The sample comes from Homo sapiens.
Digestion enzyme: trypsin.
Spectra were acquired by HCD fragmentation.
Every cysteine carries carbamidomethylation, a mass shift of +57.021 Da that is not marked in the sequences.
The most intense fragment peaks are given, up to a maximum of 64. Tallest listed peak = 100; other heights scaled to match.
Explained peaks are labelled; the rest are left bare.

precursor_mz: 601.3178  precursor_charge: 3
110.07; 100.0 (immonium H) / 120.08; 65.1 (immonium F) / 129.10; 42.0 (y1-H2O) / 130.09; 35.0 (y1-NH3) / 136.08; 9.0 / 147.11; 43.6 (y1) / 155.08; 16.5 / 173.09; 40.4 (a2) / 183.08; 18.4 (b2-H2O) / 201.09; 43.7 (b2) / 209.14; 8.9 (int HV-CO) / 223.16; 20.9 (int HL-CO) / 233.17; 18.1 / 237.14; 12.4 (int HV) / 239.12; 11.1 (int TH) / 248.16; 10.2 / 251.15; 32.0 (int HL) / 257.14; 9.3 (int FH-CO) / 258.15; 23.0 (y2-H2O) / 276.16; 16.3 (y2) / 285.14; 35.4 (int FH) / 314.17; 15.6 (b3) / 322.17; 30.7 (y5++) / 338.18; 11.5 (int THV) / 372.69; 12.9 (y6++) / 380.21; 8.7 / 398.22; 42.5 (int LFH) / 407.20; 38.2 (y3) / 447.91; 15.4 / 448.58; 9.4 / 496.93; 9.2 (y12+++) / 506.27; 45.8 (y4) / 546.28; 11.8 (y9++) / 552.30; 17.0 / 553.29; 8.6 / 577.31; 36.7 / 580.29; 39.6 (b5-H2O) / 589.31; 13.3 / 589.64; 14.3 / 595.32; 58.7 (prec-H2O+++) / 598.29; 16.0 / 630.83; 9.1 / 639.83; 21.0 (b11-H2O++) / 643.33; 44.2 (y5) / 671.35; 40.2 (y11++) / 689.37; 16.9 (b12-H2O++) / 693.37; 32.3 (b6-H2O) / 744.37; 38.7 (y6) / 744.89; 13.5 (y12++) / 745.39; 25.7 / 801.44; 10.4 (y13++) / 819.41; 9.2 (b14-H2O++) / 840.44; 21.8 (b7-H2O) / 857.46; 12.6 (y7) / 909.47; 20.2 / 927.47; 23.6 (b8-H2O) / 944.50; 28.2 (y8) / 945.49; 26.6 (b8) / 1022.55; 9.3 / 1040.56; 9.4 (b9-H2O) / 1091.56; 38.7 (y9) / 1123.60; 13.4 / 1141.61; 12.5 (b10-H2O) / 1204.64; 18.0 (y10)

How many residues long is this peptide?
Residue count: 15.

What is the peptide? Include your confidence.
EALFHLFSLTHVMEK - near certain, 99%